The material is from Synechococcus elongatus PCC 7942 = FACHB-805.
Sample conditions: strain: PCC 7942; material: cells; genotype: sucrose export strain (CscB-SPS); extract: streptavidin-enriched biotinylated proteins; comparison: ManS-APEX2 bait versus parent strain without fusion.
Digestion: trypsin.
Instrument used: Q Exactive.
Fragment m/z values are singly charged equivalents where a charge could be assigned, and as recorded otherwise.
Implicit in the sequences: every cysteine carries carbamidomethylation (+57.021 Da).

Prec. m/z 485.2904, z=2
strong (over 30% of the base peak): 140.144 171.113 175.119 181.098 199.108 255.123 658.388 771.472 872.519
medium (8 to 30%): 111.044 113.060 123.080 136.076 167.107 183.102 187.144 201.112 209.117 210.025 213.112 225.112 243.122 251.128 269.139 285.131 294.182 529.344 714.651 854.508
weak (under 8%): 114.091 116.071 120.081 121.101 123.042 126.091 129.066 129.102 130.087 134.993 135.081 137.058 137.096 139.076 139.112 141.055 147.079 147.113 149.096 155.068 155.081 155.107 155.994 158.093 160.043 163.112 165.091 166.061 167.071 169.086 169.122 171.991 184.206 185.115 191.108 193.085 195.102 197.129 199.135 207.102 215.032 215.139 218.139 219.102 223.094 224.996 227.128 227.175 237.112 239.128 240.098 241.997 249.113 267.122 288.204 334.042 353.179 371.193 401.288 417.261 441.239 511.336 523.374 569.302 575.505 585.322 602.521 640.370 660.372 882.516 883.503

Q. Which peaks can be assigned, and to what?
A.
| m/z | ion |
|---|---|
| 158.093 | y1-NH3 |
| 171.113 | a2 |
| 175.119 | y1 |
| 181.098 | b2-H2O |
| 187.144 | TI-CO internal |
| 197.129 | TI-H2O internal |
| 199.108 | b2 |
| 215.139 | TI internal |
| 227.175 | LI internal |
| 288.204 | y2 |
| 294.182 | b3-H2O |
| 371.193 | IQ[Deamidated]Q internal |
| 401.288 | y3 |
| 441.239 | b4 |
| 511.336 | y4-H2O |
| 529.344 | y4 |
| 569.302 | b5 |
| 658.388 | y5 |
| 771.472 | y6 |
| 854.508 | y7-H2O |
| 872.519 | y7 |

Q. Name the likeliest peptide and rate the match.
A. PTIQ[Deamidated]QLIR
Chance of being right: 0.99

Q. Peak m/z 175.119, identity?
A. Identity of m/z 175.119: y1 - the last residue (R), charge 1+.

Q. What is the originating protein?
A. Small ribosomal subunit protein uS12 (rpsL, P63200), residues 2 to 9.

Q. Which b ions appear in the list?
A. b2, b4 and b5.

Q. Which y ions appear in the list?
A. y1, y2, y3, y4, y5, y6 and y7.